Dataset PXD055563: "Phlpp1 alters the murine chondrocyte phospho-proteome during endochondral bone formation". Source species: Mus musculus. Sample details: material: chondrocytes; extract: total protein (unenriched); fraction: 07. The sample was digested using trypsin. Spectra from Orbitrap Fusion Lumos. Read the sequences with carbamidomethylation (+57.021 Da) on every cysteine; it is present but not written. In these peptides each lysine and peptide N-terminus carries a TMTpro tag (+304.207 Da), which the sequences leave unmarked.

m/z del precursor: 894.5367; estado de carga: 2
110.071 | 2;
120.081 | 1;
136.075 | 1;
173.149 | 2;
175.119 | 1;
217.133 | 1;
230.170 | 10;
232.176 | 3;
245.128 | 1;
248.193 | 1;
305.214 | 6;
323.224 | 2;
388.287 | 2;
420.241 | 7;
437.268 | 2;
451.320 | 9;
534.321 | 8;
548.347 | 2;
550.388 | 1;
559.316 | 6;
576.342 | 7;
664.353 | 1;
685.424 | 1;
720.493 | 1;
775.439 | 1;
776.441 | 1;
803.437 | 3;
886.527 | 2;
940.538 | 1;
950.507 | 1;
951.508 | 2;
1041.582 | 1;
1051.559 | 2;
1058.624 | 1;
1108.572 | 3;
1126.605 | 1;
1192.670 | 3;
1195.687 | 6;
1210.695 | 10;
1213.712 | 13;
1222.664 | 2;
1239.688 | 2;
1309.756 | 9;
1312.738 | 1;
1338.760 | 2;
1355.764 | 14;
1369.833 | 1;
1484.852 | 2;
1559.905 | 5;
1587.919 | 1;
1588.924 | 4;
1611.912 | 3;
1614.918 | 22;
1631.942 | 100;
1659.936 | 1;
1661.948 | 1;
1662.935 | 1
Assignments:
451.320: y1
576.342: b2
420.241: b1
305.214: tag ion
559.316: b2-NH3
803.437: b4-NH3
1108.572: b7-NH3
1051.559: b6-NH3
548.347: a2
950.507: b5-NH3
120.081: Imm-F
550.388: y2
720.493: y4
Ranking: {"DRPFFTGLVK": 0.99}
Mods: only the fixed ones; Precursor error: -0.1 ppm; Share of listed intensity explained: 16%; Bonds covered: 5 of 9; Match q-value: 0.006; Order not shown by the fragments: P3-T6, G7-L8